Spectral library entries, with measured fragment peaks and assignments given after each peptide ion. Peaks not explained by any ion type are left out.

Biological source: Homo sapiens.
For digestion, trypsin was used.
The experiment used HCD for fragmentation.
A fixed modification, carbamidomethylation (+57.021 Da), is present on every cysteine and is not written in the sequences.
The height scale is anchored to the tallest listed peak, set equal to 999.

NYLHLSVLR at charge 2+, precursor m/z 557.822
```text
136.075[288] <Imm-Y>
175.118[362] <y1>
201.123[183] <int. LS>
223.155[88] <int. LH-CO>
250.118[757] <a2>
251.150[157] <int. LH>
278.113[441] <b2>
288.202[123] <y2>
362.727[676] <y6(2+)>
391.197[235] <b3>
419.269[282] <y7(2+)>
474.303[457] <y4>
500.797[106] <y8(2+)>
528.255[137] <b4>
549.310[237] <prec-NH3(2+)>
587.388[726] <y5>
724.448[999] <y6>
837.531[579] <y7>
```
Conf.: almost certain